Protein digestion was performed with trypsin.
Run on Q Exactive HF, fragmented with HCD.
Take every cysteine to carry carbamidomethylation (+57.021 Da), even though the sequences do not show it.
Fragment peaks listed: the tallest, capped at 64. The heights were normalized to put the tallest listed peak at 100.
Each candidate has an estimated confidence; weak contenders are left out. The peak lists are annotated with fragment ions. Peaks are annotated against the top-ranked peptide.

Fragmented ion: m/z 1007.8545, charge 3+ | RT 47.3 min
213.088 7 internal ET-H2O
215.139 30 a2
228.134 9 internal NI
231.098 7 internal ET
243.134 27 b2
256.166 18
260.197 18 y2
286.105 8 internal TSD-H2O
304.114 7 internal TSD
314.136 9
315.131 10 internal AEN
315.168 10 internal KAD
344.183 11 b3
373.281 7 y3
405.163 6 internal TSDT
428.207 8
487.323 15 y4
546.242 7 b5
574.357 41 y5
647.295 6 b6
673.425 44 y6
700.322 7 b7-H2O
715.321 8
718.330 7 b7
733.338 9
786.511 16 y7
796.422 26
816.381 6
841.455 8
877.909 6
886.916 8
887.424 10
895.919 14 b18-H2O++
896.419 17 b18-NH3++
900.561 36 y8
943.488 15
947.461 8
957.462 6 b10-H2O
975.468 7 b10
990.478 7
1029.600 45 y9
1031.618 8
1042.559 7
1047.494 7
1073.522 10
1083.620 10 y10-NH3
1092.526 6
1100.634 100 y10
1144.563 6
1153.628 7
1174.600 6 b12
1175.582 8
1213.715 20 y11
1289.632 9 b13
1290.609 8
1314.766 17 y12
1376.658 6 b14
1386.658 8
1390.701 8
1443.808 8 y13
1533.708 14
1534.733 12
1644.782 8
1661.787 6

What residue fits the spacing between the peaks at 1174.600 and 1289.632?
It works out to 115.032, which fits aspartate (D) (residue mass 115.027).

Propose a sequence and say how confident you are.
LETSDTAGSLKADSTTETIAENIVSNILK, probability 99%